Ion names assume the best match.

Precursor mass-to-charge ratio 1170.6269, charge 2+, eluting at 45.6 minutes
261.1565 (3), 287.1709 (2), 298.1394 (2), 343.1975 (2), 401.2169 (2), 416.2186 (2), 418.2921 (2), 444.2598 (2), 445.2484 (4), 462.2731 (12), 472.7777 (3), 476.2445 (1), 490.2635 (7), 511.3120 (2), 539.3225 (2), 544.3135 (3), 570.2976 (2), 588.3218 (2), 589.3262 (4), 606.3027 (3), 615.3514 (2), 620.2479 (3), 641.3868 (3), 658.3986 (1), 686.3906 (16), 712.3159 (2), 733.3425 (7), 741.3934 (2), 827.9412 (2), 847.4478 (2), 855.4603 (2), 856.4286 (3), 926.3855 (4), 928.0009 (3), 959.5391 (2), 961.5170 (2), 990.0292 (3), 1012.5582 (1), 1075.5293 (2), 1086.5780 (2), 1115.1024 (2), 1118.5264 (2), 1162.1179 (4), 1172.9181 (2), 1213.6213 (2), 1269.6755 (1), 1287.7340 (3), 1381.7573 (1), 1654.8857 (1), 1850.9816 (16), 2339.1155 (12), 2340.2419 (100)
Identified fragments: {"476.24": "y4", "733.34": "y6 +QE", "1654.89": "y15", "827.94": "y15^2+", "1850.98": "y17 +PV", "961.52": "y18^2+ +A", "990.03": "y19^2+ +G", "261.16": "b2 +IF", "490.26": "b5 +TGA", "686.39": "b7 +PV", "1381.76": "b14", "1269.68": "y11-NH3", "401.22": "b4-H2O", "462.27": "a5", "1162.12": "parent-NH3^2+", "2340.24": "parent", "298.14": "int. PAE"}
Candidate sequences:
  IFTGAPVPAEADLVIIQEEATR (high)
Modifications: none
Molecular formula: C105H170N26O34
Calculated mass: 2339.2373 Da
Precursor mass error: +0.8 ppm
Explained intensity: 66%
Backbone bonds with an ion: 8 of 21
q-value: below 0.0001
Protein: Molybdopterin molybdenumtransferase (CCNA_03315, A0A0H3CCZ0)
Position in protein: 101-122

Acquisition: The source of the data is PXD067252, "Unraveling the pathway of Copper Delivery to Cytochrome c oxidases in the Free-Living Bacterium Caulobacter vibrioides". Organism of origin: Caulobacter vibrioides NA1000. Experimental condition: strain: NA1000; material: whole cells. The proteins underwent trypsin digestion. Instrument used: timsTOF Pro.